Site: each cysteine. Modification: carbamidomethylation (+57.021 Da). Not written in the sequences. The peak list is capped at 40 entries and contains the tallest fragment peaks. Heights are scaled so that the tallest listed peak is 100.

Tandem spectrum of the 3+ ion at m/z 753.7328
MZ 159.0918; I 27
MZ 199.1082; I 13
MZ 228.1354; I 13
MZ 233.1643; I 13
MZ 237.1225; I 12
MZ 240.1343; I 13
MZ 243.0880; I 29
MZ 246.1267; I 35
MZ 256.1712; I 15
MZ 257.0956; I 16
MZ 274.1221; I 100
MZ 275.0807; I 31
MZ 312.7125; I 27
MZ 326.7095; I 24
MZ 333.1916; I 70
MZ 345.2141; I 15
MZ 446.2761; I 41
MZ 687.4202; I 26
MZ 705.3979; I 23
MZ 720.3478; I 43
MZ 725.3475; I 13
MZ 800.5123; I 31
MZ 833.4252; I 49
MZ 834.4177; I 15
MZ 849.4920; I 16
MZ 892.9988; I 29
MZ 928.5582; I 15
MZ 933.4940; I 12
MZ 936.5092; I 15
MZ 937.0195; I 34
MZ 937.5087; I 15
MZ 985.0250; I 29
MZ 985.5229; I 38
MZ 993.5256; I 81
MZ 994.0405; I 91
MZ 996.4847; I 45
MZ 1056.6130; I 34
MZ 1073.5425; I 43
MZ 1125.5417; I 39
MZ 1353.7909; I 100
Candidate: ICNSSSEKPTVQQLQILWK (confidence 0.99)
Molecular formula: C99H163N27O31S; Mass error: +1.6 ppm; Matched intensity: 59%; Source protein: Phospholipase A-2-activating protein (PLAA, Q9Y263); Residues: 583-601; Taxon: Homo sapiens; Neutral mass: 2258.177 Da; Residues whose order the peaks leave open: S6-K8, P9-V11, Q15-I16, W18-K19
Annotated peaks:
MZ 159.0918; I 27; ion immonium W
MZ 199.1082; I 13; ion internal PT
MZ 228.1354; I 13; ion internal VQ
MZ 233.1643; I 13; ion unknown
MZ 237.1225; I 12; ion unknown
MZ 240.1343; I 13; ion unknown
MZ 243.0880; I 29; ion unknown
MZ 246.1267; I 35; ion a2
MZ 256.1712; I 15; ion unknown
MZ 257.0956; I 16; ion unknown
MZ 274.1221; I 100; ion b2
MZ 275.0807; I 31; ion internal CN
MZ 312.7125; I 27; ion unknown
MZ 326.7095; I 24; ion unknown
MZ 333.1916; I 70; ion y2
MZ 345.2141; I 15; ion unknown
MZ 446.2761; I 41; ion y3
MZ 687.4202; I 26; ion y5
MZ 705.3979; I 23; ion unknown
MZ 720.3478; I 43; ion unknown
MZ 725.3475; I 13; ion unknown
MZ 800.5123; I 31; ion y6
MZ 833.4252; I 49; ion unknown
MZ 834.4177; I 15; ion unknown
MZ 849.4920; I 16; ion y14++
MZ 892.9988; I 29; ion y15++
MZ 928.5582; I 15; ion y7
MZ 933.4940; I 12; ion unknown
MZ 936.5092; I 15; ion y16++
MZ 937.0195; I 34; ion unknown
MZ 937.5087; I 15; ion unknown
MZ 985.0250; I 29; ion y17-NH3++
MZ 985.5229; I 38; ion y17-NH3++ isotope
MZ 993.5256; I 81; ion y17++
MZ 994.0405; I 91; ion unknown
MZ 996.4847; I 45; ion unknown
MZ 1056.6130; I 34; ion y8
MZ 1073.5425; I 43; ion y18++
MZ 1125.5417; I 39; ion unknown
MZ 1353.7909; I 100; ion y11

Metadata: Organism: Homo sapiens. Sample details: run type: fraction series; strain: Hep3B; material: cells; health: hepatocellular carcinoma; method: Q Exactive, data-dependent LC-MS/MS; fraction: fraction 14. Fragment ions were generated by HCD.